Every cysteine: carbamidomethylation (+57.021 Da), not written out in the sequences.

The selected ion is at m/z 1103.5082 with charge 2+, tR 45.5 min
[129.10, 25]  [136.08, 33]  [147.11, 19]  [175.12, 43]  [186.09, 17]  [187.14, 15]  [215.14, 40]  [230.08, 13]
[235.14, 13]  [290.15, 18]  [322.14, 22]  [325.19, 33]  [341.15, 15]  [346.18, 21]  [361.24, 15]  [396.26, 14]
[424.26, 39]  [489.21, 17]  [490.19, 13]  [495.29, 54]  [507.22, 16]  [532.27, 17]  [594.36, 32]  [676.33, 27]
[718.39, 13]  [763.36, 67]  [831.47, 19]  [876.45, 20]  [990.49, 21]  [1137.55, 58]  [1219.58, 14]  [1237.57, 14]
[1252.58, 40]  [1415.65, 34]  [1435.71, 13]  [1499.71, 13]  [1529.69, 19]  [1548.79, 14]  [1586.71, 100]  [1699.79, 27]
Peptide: ANTGYIGNYDFNISGSIEDR
Posterior probability: 0.99
Modified residues: none; Elemental formula: C95H140N26O35; Theoretical neutral mass: 2204.9974 Da; Mass error: +2.0 ppm; Bonds covered: 14 of 19; Residues the ladder does not order: A1-N2, T3-Y5, G15-S16, I17-E18
Assignments:
* 1586.71 = y14
* 763.36 = y7
* 1137.55 = y10
* 175.12 = y1
* 1252.58 = y11
* 1415.65 = y12
* 136.08 = immonium Y
* 676.33 = y6
* 1699.79 = y15
* 322.14 = int(TGY)
* 990.49 = y9
* 876.45 = y8
* 1529.69 = y13
* 290.15 = y2
* 489.21 = b5-H2O
* 186.09 = b2
* 532.27 = y4
* 507.22 = b5
* 490.19 = b5-NH3

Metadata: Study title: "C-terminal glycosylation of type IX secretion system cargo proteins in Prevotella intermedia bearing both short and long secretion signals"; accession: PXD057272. This one is from Prevotella intermedia ATCC 25611 = DSM 20706. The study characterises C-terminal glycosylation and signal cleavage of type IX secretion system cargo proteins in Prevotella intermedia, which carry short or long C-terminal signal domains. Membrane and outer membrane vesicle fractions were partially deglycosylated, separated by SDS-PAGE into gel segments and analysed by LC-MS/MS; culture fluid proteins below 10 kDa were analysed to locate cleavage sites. The sample: strain: ATCC 25611; medium: brain-heart infusion and tryptic soy broth with hemin, vitamin K and cysteine; time: 24 h growth. The digest was prepared with trypsin. Data acquired on Orbitrap Fusion Lumos.